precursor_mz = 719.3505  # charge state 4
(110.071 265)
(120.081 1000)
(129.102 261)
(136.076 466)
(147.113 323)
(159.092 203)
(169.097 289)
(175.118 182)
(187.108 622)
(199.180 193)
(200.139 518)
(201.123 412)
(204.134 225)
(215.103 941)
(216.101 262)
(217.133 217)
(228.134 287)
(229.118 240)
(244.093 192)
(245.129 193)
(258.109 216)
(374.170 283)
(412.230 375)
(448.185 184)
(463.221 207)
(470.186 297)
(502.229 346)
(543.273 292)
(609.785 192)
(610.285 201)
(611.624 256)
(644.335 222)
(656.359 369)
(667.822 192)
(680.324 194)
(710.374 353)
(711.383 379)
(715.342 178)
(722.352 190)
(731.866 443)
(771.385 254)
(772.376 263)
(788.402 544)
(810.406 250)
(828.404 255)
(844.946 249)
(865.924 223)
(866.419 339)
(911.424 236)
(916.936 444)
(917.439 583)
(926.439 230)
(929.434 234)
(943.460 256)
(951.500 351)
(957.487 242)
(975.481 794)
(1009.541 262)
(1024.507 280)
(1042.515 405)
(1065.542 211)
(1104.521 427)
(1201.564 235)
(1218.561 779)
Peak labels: 147.113 (y1 +K), 204.134 (y2 +G), 412.230 (y4 +HA), 543.273 (y5 +M), 656.359 (y6 +L), 771.385 (y7 +D), 975.481 (y9 +GF), 1104.521 (y10 +E), 1218.561 (y11 +N), 609.785 (y11^2+), 916.936 (y16^2+), 611.624 (y16^3+), 215.103 (b2 +VD), 929.434 (b8), 1042.515 (b9 +L), 772.376 (b13^2+), 129.102 (y1-H2O), 911.424 (b8-H2O), 1024.507 (b9-H2O), 187.108 (a2), 200.139 (int IN-CO), 201.123 (int VT), 217.133 (int PF-CO), 228.134 (int IN), 229.118 (int DL), 244.093 (int NE), 245.129 (int PF), 258.109 (int EQ), 374.170 (int PFE), 448.185 (int NEGF), 502.229 (int PFEQ), 110.071 (immonium H), 120.081 (immonium F), 610.285 (y11^2+ isotope), 917.439 (y16^2+ isotope)
Best match: VDEFVTHTLPFEQINEGFDLMHAGK (secure)
Chemical formula: C130H192N32O40S; Monoisotopic mass: 2873.3694 Da; Error: +1.2 ppm; Intensity explained: 62%; Measured neutral mass: 2873.373 Da; Order not fixed by the main ion series: V1-D2, E3-T8, P10-Q13, G17-F18, H22-A23

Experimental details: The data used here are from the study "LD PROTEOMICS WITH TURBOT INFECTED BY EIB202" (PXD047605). The biological source of the sample is Scophthalmus maximus. Sample conditions: material: liver lipid droplets; time: 48 hours post-injection; treatment: PBS injection (control). Digested with trypsin. Spectra were recorded on Q Exactive HF using HCD fragmentation.